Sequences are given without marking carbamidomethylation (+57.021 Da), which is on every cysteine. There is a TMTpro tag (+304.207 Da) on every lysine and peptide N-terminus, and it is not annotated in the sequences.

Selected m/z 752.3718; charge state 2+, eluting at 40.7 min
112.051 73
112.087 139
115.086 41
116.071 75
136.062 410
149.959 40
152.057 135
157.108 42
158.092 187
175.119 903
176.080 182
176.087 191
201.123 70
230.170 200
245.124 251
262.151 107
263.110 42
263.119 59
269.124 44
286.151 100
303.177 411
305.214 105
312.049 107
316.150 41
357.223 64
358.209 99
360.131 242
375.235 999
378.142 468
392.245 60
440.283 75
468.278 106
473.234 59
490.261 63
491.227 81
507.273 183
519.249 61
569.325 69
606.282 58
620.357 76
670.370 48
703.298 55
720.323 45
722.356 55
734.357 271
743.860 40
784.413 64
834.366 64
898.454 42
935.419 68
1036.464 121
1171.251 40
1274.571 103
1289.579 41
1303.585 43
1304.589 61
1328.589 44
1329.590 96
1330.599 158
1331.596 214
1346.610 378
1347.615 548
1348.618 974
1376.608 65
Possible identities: {"YTTNNSSEQR": "almost certain, 99%"}
Error: +0.3 ppm; Bond coverage: 8 of 9; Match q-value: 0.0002; Measured neutral mass: 1502.729 Da; Stretches of unproven order: S7-E8
Fragment assignments: [(112.09, "imm R-NH3"), (157.11, "y1-H2O"), (158.09, "y1-NH3"), (175.12, "y1"), (286.15, "y2-NH3"), (303.18, "y2"), (305.21, "whole tag"), (440.28, "a1"), (468.28, "b1"), (519.25, "y4"), (569.33, "b2"), (606.28, "y5"), (670.37, "b3"), (703.30, "y6-NH3"), (720.32, "y6"), (743.86, "precursor-NH3 2+"), (784.41, "b4"), (834.37, "y7"), (898.45, "b5"), (935.42, "y8"), (1036.46, "y9")]

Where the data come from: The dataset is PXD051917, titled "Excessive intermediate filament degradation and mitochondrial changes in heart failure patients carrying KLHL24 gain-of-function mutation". The specimen is from Homo sapiens. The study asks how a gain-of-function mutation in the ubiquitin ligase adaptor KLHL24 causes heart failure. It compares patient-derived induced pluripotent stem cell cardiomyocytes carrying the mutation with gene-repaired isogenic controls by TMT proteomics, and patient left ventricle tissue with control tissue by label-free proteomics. Proteins were subjected to digestion with trypsin. The instrument in this experiment was Orbitrap Exploris 480; ions were fragmented by HCD.